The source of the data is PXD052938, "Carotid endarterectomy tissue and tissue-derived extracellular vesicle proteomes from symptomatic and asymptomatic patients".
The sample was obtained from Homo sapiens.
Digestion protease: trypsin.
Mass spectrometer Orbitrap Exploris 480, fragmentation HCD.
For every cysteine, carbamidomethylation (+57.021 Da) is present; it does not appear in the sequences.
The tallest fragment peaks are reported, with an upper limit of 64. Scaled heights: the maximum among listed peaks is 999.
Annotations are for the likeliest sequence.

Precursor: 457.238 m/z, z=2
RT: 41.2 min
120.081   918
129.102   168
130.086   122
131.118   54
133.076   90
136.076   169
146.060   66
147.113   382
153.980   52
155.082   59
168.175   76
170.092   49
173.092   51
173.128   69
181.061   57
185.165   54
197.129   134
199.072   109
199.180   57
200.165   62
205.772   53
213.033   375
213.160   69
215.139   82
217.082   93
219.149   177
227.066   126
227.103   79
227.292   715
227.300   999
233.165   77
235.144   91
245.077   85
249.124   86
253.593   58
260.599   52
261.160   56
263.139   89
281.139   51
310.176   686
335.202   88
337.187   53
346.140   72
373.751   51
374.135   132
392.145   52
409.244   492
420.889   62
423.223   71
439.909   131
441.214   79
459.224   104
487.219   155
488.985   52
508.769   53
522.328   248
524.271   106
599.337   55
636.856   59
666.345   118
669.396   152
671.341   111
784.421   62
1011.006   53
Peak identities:
mz,ion
147.113,y1 +K
310.176,y2 +Y
409.244,y3 +V
522.328,y4 +L
669.396,y5 +F
335.202,y5(2+)
784.421,y6 +D
245.077,b2 +ED
392.145,b3 +F
129.102,y1-18
130.086,y1-17
227.066,b2-18
374.135,b3-18
487.219,b4-18
217.082,a2
185.165,internal LV-28
213.160,internal LV
233.165,internal FL-28
235.144,internal VY-28
261.160,internal FL
263.139,internal VY
120.081,imm(F)
136.076,imm(Y)
Call: EDFLVYK
Confidence: 99%
Monoisotopic mass: 912.4593 Da
Share of listed intensity explained: 48%
Backbone bonds with an ion: 6 of 6
Protein: Golgi integral membrane protein 4 (GOLIM4, O00461)
Taxon: Homo sapiens
Order not shown by the fragments: none